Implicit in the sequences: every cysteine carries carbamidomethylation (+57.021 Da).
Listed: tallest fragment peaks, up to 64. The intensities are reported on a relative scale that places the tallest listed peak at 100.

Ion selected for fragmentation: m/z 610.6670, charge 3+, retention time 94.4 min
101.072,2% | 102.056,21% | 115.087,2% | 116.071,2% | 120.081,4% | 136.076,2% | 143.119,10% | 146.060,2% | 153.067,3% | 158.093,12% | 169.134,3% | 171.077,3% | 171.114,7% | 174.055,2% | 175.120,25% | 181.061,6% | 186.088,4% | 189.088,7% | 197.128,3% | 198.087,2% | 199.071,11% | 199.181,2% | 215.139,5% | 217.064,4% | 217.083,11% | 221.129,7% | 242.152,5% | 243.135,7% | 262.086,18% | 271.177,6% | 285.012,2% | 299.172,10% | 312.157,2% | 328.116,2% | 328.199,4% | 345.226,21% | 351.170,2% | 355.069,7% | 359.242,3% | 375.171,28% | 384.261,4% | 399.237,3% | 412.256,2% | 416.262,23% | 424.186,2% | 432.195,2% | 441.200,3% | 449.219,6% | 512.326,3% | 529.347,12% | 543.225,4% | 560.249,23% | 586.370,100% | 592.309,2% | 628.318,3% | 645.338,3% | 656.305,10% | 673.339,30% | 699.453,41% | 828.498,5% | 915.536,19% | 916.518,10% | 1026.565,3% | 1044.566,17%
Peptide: M(ox)NIGQILESELGLAGLR
Assignment confidence: 0.99
Mods: oxidation on M1 | Elemental formula: C78H136N22O26S | Monoisotopic mass: 1828.9717 Da | Precursor mass error: +4.1 ppm | Share of listed intensity explained: 85% | Order not fixed by the main ion series: M1-N2, G15-L16
Fragment matches:
101.072,2% "Imm-Q" | 102.056,21% "Imm-E" | 115.087,2% "unassigned" | 116.071,2% "unassigned" | 120.081,4% "unassigned" | 136.076,2% "unassigned" | 143.119,10% "internal IG-CO" | 146.060,2% "unassigned" | 153.067,3% "unassigned" | 158.093,12% "y1-NH3" | 169.134,3% "unassigned" | 171.077,3% "unassigned" | 171.114,7% "internal IG" | 174.055,2% "unassigned" | 175.120,25% "y1" | 181.061,6% "unassigned" | 186.088,4% "internal GQ" | 189.088,7% "internal ES-CO" | 197.128,3% "unassigned" | 198.087,2% "b2-CH4SO" | 199.071,11% "internal ES-H2O" | 199.181,2% "unassigned" | 215.139,5% "internal LE-CO" | 217.064,4% "unassigned" | 217.083,11% "internal ES" | 221.129,7% "unassigned" | 242.152,5% "internal QI" | 243.135,7% "internal LE" | 262.086,18% "b2" | 271.177,6% "y2-NH3" | 285.012,2% "unassigned" | 299.172,10% "internal IGQ" | 312.157,2% "unassigned" | 328.116,2% "unassigned" | 328.199,4% "y3-NH3" | 345.226,21% "y3" | 351.170,2% "unassigned" | 355.069,7% "unassigned" | 359.242,3% "unassigned" | 375.171,28% "b3" | 384.261,4% "unassigned" | 399.237,3% "y4-NH3" | 412.256,2% "internal IGQI" | 416.262,23% "y4" | 424.186,2% "unassigned" | 432.195,2% "b4" | 441.200,3% "unassigned" | 449.219,6% "unassigned" | 512.326,3% "y5-NH3" | 529.347,12% "y5" | 543.225,4% "b5-NH3" | 560.249,23% "b5" | 586.370,100% "y6" | 592.309,2% "unassigned" | 628.318,3% "unassigned" | 645.338,3% "a6" | 656.305,10% "b6-NH3" | 673.339,30% "b6" | 699.453,41% "y7" | 828.498,5% "y8" | 915.536,19% "y9" | 916.518,10% "unassigned" | 1026.565,3% "y10-H2O" | 1044.566,17% "y10"

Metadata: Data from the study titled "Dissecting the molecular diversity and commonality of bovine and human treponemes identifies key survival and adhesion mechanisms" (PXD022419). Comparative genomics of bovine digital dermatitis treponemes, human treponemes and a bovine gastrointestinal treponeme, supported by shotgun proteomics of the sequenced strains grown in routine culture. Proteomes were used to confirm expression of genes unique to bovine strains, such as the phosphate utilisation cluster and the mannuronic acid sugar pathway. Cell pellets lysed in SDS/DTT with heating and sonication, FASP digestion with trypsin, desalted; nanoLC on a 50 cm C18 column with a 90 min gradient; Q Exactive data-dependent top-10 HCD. Sample conditions: organism: Treponema sp. T19; material: cell pellet. Proteins were subjected to digestion with trypsin. The mass spectrometer was Q Exactive.